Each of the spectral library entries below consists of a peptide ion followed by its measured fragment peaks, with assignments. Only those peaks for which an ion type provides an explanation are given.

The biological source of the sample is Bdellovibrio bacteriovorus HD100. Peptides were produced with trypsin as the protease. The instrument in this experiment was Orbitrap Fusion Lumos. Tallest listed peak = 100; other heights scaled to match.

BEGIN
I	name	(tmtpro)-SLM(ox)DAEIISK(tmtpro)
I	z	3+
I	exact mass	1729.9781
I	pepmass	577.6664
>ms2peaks
mz: 305.214, int: 45 = whole tag
mz: 451.319, int: 100 = y1
mz: 505.329, int: 29 = b2
mz: 538.352, int: 85 = y2
mz: 651.436, int: 35 = y3
mz: 767.393, int: 34 = b4
mz: 903.467, int: 16 = b6-CH4SO
mz: 967.470, int: 46 = b6
END
Assignment confidence: very strong, 99%

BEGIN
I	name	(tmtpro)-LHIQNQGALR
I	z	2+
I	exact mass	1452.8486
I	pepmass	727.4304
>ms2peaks
mz: 175.119, int: 33 = y1
mz: 305.215, int: 19 = whole tag
mz: 359.241, int: 9 = y3
mz: 390.304, int: 27 = a1
mz: 418.299, int: 55 = b1
mz: 527.363, int: 10 = a2
mz: 544.320, int: 7 = y5
mz: 548.313, int: 7 = b7++
mz: 555.358, int: 51 = b2
mz: 575.320, int: 9 = b8-NH3++
mz: 583.833, int: 14 = b8++
mz: 641.341, int: 7 = y6-NH3
mz: 658.361, int: 7 = y6
mz: 668.444, int: 20 = b3
mz: 718.430, int: 11 = precursor-H2O++
mz: 718.922, int: 20 = precursor-NH3++
mz: 786.422, int: 33 = y7
mz: 796.499, int: 10 = b4
mz: 899.504, int: 41 = y8
mz: 1019.534, int: 7 = y9-NH3
mz: 1036.562, int: 100 = y9
END
Assignment confidence: very strong, 99%

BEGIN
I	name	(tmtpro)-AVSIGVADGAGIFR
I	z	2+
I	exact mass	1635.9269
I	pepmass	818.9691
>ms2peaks
mz: 305.213, int: 14 = whole tag
mz: 348.256, int: 10 = a1
mz: 376.251, int: 31 = b1
mz: 475.318, int: 14 = b2
mz: 562.349, int: 16 = b3
mz: 620.351, int: 100 = y6
mz: 675.431, int: 8 = b4
mz: 732.457, int: 8 = b5
mz: 735.376, int: 8 = y7
mz: 831.523, int: 13 = b6
mz: 962.503, int: 16 = y10
mz: 1017.588, int: 16 = b8
mz: 1075.586, int: 10 = y11
mz: 1162.614, int: 16 = y12
mz: 1261.687, int: 15 = y13
END
Assignment confidence: very strong, 99%

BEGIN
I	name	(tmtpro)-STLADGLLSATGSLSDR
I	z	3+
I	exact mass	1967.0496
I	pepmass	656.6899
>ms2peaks
mz: 175.118, int: 12 = y1
mz: 187.071, int: 3 = int AD
mz: 201.123, int: 3 = int LS
mz: 244.092, int: 4 = int ADG
mz: 360.150, int: 4 = y3-NH3
mz: 377.177, int: 5 = y3
mz: 392.246, int: 4 = b1
mz: 475.284, int: 3 = b2-H2O
mz: 490.261, int: 3 = y4
mz: 493.293, int: 15 = b2
mz: 577.292, int: 9 = y5
mz: 578.382, int: 3 = a3
mz: 588.366, int: 3 = b3-H2O
mz: 606.376, int: 30 = b3
mz: 634.314, int: 27 = y6
mz: 677.414, int: 16 = b4
mz: 717.350, int: 2 = y7-H2O
mz: 735.360, int: 31 = y7
mz: 788.388, int: 4 = y8-H2O
mz: 792.440, int: 16 = b5
mz: 806.397, int: 25 = y8
mz: 849.461, int: 100 = b6
mz: 875.418, int: 11 = y9-H2O
mz: 893.429, int: 59 = y9
mz: 934.551, int: 9 = a7
mz: 962.545, int: 31 = b7
mz: 988.504, int: 4 = y10-H2O
mz: 1006.514, int: 21 = y10
END
Assignment confidence: very strong, 99%

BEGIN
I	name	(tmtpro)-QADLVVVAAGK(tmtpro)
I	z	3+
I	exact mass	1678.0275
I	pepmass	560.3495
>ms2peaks
mz: 185.164, int: 11 = int LV-CO
mz: 213.159, int: 9 = int LV
mz: 305.214, int: 10 = whole tag
mz: 433.272, int: 7 = b1
mz: 451.319, int: 35 = y1
mz: 504.310, int: 4 = b2
mz: 508.340, int: 69 = y2
mz: 579.378, int: 47 = y3
mz: 619.336, int: 56 = b3
mz: 650.414, int: 33 = y4
mz: 704.428, int: 2 = a4
mz: 732.420, int: 100 = b4
mz: 749.483, int: 11 = y5
mz: 803.490, int: 4 = a5
mz: 831.488, int: 81 = b5
mz: 930.556, int: 27 = b6
END
Assignment confidence: very strong, 99%